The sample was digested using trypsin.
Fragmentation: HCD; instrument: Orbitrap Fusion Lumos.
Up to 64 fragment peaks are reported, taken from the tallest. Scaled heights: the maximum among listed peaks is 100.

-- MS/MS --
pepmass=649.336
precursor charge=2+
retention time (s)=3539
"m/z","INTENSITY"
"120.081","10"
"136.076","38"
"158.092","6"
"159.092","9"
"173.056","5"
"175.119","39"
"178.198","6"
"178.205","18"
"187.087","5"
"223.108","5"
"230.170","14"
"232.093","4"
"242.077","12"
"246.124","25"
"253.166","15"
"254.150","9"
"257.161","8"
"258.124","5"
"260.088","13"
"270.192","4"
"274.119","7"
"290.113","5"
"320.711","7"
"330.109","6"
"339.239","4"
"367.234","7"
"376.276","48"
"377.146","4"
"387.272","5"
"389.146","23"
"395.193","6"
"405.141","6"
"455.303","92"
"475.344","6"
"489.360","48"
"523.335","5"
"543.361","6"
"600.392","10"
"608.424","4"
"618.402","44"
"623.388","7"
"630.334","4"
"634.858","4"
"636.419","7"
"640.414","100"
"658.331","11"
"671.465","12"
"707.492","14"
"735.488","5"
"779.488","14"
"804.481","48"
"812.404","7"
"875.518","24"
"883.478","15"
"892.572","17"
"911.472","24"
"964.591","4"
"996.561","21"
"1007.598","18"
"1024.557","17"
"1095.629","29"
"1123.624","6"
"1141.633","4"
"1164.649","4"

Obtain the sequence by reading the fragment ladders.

The precursor ion (m/z 649.336, charge 2+) has a neutral mass of 1296.657 Da.

y ions, from the C-terminus, starting at water plus a proton (19.018):
y1 376.276: +357.258 = K(+229.16)
y2 489.360: +113.084 = L/I
y3 618.402: +129.042 = E
y4 804.481: +186.079 = W
y5 875.518: +71.037 = A
From the last y ion to the whole peptide (MH+): 422.15 = a gap (residues unknown)

b series, N-terminal residue first, counted from a proton (1.007):
b2 173.056: +172.049 = a gap that fits D + G (order open)
b3 260.088: +87.032 = S

b 260.088 plus y 875.518 differs from the neutral mass plus two protons by 163.07 = Y

Combined: (172.049 Da)SYAWELK[TMT6plex]. These steps give only the mass of each gap. Leu and Ile weigh the same, so both are written L.

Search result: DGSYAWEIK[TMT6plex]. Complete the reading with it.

172.049 Da is DG, whose residues add up to 172.048.
Whole peptide: calculated 1296.655 Da, measured 1296.657.

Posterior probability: 99%
Labelled peaks: 136.076 -> Y immonium, 159.092 -> W immonium, 173.056 -> b2, 230.170 -> tag ion, 232.093 -> a3, 242.077 -> b3-H2O, 260.088 -> b3, 376.276 -> y1, 405.141 -> b4-H2O, 489.360 -> y2, 600.392 -> y3-H2O, 618.402 -> y3, 804.481 -> y4, 875.518 -> y5